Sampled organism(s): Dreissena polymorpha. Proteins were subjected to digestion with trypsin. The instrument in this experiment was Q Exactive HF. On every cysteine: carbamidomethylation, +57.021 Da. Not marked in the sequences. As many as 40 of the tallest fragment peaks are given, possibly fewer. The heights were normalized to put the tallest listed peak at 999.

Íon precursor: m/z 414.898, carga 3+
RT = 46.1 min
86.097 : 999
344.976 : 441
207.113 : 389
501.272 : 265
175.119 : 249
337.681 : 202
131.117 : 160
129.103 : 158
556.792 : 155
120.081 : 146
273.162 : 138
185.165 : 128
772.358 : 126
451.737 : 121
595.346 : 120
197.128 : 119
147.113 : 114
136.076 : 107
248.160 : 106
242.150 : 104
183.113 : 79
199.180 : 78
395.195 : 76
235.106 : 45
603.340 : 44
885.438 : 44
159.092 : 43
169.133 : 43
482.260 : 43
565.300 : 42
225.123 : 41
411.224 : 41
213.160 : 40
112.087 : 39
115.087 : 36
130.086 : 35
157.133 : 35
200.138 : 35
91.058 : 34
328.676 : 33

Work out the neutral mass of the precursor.
The value is 1241.672 Da, the product of (m/z − 1.00728) and 3.

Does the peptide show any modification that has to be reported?
No, nothing to report.

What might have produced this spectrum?
LQVLDEVRDR
Probability: 99%

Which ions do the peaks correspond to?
[(86.097, "immonium L/I"), (112.087, "immonium R-NH3"), (175.119, "y1"), (185.165, "internal-VL-CO"), (213.160, "internal-VL"), (225.123, "b2-NH3"), (242.150, "b2"), (273.162, "y4++"), (328.676, "y5-H2O++"), (337.681, "y5++"), (395.195, "y6++"), (451.737, "y7++"), (501.272, "y8++"), (556.792, "y9-NH3++"), (565.300, "y9++"), (772.358, "y6-NH3"), (885.438, "y7-NH3")]

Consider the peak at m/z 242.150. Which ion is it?
m/z 242.150 is identified as b2, representing the first 2 residues (LQ), charge 1+.

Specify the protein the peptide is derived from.
VWFD domain-containing protein (DPMN_083580, A0A9D3YA56), residues 266 to 275.

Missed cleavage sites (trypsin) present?
Missed cleavages: 1; C-terminal to R8.

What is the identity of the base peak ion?
The signal at m/z 86.097 corresponds to immonium L/I, namely the immonium ion of leucine or isoleucine.